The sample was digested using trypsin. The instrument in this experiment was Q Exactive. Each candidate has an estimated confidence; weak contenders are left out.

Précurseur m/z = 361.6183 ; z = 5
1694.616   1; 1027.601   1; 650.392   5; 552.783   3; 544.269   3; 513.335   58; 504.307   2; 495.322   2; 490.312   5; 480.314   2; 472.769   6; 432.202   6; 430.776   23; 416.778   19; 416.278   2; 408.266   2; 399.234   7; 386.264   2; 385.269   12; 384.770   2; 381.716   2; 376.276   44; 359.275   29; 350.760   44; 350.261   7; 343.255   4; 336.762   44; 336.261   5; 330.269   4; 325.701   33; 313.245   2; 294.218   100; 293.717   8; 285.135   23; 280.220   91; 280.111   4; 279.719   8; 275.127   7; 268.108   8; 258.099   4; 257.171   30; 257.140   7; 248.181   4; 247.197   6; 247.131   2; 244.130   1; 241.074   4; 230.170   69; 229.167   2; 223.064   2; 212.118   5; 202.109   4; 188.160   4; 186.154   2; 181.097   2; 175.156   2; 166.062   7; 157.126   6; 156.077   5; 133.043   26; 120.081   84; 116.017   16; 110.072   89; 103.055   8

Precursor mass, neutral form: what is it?
1803.055 Da, i.e. (m/z − 1.00728) × 5.

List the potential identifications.
[TMT6plex]-K[TMT6plex]LC[Carbamidomethyl]FFHHK[TMT6plex]
Conf.: confident, 99%
Other contenders: -

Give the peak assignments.
* 110.072 = imm. H
* 120.081 = imm. F
* 133.043 = imm. C(cam)
* 230.170 = whole tag
* 247.131 = internal HH-CO
* 257.140 = internal FH-CO
* 257.171 = y2^2
* 275.127 = internal HH
* 285.135 = internal FH
* 294.218 = b1^2
* 325.701 = y3^2
* 350.760 = b2^2
* 376.276 = y1
* 399.234 = y4^2
* 430.776 = b3^2
* 432.202 = internal FFH
* 472.769 = y5^2
* 495.322 = y2-H2O
* 504.307 = b4^2
* 513.335 = y2
* 544.269 = y6-NH3^2
* 552.783 = y6^2
* 650.392 = y3

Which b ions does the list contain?
b1, b2, b3 and b4.

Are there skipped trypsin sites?
The sequence shows 1: after K1.

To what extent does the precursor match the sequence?
Against the calculated m/z of 361.6190, the error is -2.0 ppm.